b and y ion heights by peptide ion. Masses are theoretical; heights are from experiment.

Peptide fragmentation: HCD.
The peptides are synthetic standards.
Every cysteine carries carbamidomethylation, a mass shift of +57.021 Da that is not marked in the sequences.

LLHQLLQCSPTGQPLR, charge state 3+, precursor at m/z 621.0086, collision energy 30
175.119 / 48 [y1], 193.132 / 12 [y3 2+], 227.175 / 15 [b2], 303.192 / 6 [b5 2+], 336.195 / 4 [y6 2+], 359.734 / 25 [b6 2+], 364.234 / 49 [b3], 384.722 / 290 [y7 2+],
423.763 / 78 [b7 2+], 428.238 / 44 [y8 2+], 492.293 / 111 [b4], 503.779 / 43 [b8 2+], 508.253 / 11 [y9 2+], 513.314 / 29 [y4], 547.295 / 14 [b9 2+], 570.336 / 188 [y5],
572.282 / 4 [y10 2+], 605.377 / 224 [b5], 671.383 / 179 [y6], 718.461 / 208 [b6], 768.436 / 1000 [y7], 817.925 / 5 [y14 2+], 846.520 / 142 [b7], 855.468 / 208 [y8],
1006.550 / 38 [b8], 1015.499 / 134 [y9], 1093.582 / 48 [b9], 1143.557 / 11 [y10]

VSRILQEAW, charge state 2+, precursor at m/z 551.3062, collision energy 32
187.108 / 21 [b2], 205.097 / 952 [y1], 276.134 / 336 [y2], 285.192 / 14 [b5 2+], 343.209 / 120 [b3], 349.221 / 90 [b6 2+], 405.177 / 13 [y3], 413.743 / 98 [b7 2+],
449.261 / 15 [b8 2+], 456.293 / 75 [b4], 533.235 / 6 [y4], 569.377 / 282 [b5], 697.436 / 396 [b6], 826.478 / 1000 [b7], 897.515 / 875 [b8], 915.505 / 28 [y7],
1002.537 / 41 [y8]

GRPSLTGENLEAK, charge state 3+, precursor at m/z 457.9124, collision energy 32
147.113 / 216 [y1], 214.130 / 162 [b2], 218.150 / 463 [y2], 230.642 / 9 [y4 2+], 256.153 / 84 [b5 2+], 287.663 / 10 [y5 2+], 306.677 / 222 [b6 2+], 335.188 / 46 [b7 2+],
347.193 / 247 [y3], 398.215 / 534 [b4], 399.709 / 18 [b8 2+], 431.219 / 17 [y8 2+], 460.277 / 244 [y4], 511.299 / 1000 [b5], 574.320 / 495 [y5], 612.346 / 132 [b6],
669.368 / 256 [b7], 703.362 / 236 [y6], 760.384 / 786 [y7], 798.410 / 108 [b8], 861.431 / 179 [y8], 912.453 / 64 [b9]

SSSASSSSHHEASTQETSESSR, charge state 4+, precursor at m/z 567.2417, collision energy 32
175.071 / 264 [b2], 175.119 / 81 [y1], 262.103 / 41 [b3], 262.151 / 59 [y2], 333.656 / 66 [y6 2+], 349.183 / 342 [y3], 478.226 / 406 [y4], 491.206 / 51 [b15 3+],
565.258 / 1000 [y5], 578.237 / 89 [b12 2+], 621.753 / 46 [b13 2+], 639.928 / 57 [b19 3+], 666.305 / 497 [y6], 672.277 / 73 [b14 2+], 736.306 / 246 [b15 2+], 795.348 / 313 [y7],
800.827 / 332 [b16 2+], 1155.466 / 51 [b12]

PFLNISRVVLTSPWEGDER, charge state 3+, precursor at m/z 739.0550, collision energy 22
175.119 / 83 [y1], 245.128 / 276 [b2], 304.162 / 184 [y2], 358.213 / 84 [b3], 444.696 / 486 [y7 2+], 464.274 / 226 [b8 2+], 476.210 / 95 [y4], 488.212 / 203 [y8 2+],
513.808 / 465 [b9 2+], 538.736 / 68 [y9 2+], 570.350 / 456 [b10 2+], 585.340 / 68 [b5], 595.278 / 104 [y10 2+], 605.253 / 71 [y5], 620.874 / 506 [b11 2+], 664.390 / 341 [b12 2+],
772.397 / 58 [y13 2+], 791.332 / 110 [y6], 815.913 / 87 [y14 2+], 870.478 / 68 [b15 2+], 872.455 / 111 [y15 2+], 888.385 / 1000 [y7], 927.541 / 71 [b8], 929.476 / 221 [y16 2+],
956.502 / 115 [b17 2+], 975.417 / 347 [y8], 986.018 / 640 [y17 2+], 1026.609 / 120 [b9], 1059.553 / 184 [y18 2+], 1076.464 / 260 [y9], 1139.693 / 128 [b10], 1189.548 / 191 [y10],
1240.741 / 76 [b11], 1327.773 / 165 [b12]

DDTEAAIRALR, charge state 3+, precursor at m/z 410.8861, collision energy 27
175.119 / 60 [y1], 231.061 / 126 [b2], 258.174 / 14 [y4 2+], 288.203 / 7 [y2], 314.716 / 28 [y5 2+], 332.109 / 13 [b3], 350.235 / 106 [y6 2+], 359.240 / 19 [y3],
385.753 / 517 [y7 2+], 450.275 / 510 [y8 2+], 500.799 / 1000 [y9 2+], 558.312 / 117 [y10 2+]

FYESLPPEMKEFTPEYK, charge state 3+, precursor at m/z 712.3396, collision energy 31
147.113 / 144 [y1], 310.176 / 101 [y2], 311.139 / 115 [b2], 440.182 / 25 [b3], 536.271 / 94 [y4], 699.834 / 72 [y11 2+], 748.361 / 1000 [y12 2+], 804.903 / 27 [y13 2+],
848.419 / 116 [y14 2+], 848.900 / 37 [b14 2+], 912.940 / 134 [y15 2+], 913.421 / 151 [b15 2+], 913.430 / 151 [y7], 1398.661 / 34 [y11]